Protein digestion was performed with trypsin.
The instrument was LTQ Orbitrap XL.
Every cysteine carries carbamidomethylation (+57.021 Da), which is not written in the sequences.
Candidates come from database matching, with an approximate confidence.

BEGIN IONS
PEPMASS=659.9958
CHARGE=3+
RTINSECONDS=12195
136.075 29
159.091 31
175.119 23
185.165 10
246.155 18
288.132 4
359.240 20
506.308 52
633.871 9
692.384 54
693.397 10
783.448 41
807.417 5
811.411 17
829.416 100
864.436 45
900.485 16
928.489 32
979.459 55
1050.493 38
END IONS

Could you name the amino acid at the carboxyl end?
Arginine, symbol R.

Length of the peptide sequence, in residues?
Residue count: 17.

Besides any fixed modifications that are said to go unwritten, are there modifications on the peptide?
No, none to report.

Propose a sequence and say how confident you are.
ELRPFEGVADGDWFIAR
ID confidence: 99%

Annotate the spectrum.
159.091 (imm. W) | 175.119 (y1) | 246.155 (y2) | 359.240 (y3) | 506.308 (y4) | 692.384 (y5) | 807.417 (y6) | 811.411 (b7-H2O) | 829.416 (b7) | 864.436 (y7) | 928.489 (b8) | 979.459 (y8) | 1050.493 (y9)